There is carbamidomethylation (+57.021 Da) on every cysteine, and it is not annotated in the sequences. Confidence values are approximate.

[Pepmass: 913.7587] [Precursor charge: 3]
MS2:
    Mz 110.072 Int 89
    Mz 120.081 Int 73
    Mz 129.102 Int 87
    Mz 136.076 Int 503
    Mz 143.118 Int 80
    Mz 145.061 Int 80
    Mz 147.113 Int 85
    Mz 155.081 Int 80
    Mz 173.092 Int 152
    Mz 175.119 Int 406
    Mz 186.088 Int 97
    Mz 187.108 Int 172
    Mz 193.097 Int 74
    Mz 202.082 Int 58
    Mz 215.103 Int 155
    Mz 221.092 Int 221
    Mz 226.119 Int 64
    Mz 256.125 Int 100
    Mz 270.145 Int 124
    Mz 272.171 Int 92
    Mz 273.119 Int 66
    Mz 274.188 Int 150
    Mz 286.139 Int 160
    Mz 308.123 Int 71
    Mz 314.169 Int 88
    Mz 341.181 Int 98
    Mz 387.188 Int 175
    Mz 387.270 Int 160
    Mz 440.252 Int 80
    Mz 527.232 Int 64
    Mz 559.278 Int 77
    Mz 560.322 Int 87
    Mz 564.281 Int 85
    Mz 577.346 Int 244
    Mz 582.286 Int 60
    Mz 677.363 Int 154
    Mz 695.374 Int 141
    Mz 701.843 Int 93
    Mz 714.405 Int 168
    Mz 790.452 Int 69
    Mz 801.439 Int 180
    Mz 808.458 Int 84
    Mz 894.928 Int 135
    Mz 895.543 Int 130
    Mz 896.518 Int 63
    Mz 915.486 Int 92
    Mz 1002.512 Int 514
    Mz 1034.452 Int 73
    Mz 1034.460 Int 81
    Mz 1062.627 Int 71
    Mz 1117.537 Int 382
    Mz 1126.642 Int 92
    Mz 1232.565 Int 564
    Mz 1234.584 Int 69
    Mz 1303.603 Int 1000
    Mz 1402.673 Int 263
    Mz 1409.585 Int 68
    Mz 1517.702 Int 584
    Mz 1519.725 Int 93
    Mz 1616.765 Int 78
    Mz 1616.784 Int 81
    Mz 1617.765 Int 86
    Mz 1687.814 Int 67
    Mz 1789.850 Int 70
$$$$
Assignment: YGSGSGQQSVTAVDVADDSNSHW(kyn)LVR
Confidence: 90%
Calculated mass: 2738.2532 Da | Precursor mass error: +0.4 ppm | Matched intensity: 76% | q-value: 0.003 | Residues the ladder does not order: Y1-G2, G4-V10
Ion assignments: 175.119 = y1 +R, 274.188 = y2 +V, 387.270 = y3 +L, 577.346 = y4 +W(kyn), 714.405 = y5 +H, 801.439 = y6 +S, 915.486 = y7 +N, 1002.512 = y8 +S, 1117.537 = y9 +D, 559.278 = y9²⁺, 1232.565 = y10 +D, 1303.603 = y11 +A, 1402.673 = y12 +V, 701.843 = y12²⁺, 1517.702 = y13 +D, 1616.765 = y14 +V, 1687.814 = y15 +A, 894.928 = y16²⁺ +T, 221.092 = b2 +YG, 308.123 = b3 +S, 560.322 = y4-NH3, 1034.452 = b11-H2O, 193.097 = a2, 145.061 = GS internal, 155.081 = TA-H2O internal, 173.092 = TA internal, 186.088 = GQ internal, 187.108 = SV internal, 202.082 = SN internal, 215.103 = VD internal, 273.119 = SGQ internal, 286.139 = AVD internal, 314.169 = VDV internal, 387.188 = TAVD internal, 110.072 = Imm-H, 136.076 = Imm-Y, 1617.765 = y14 iso1

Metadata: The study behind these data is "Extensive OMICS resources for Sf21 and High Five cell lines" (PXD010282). Organisms in this study: Spodoptera frugiperda and Trichoplusia ni. The sample: strain: Sf21; material: cells; extract: tryptic peptides, high pH reversed-phase prefractionated; method: MaxQuant Andromeda peak list, HCD FTMS. Enzymatic digestion was performed using trypsin. Multiply charged fragments may be listed at their singly charged m/z, since the data were charge-deconvoluted.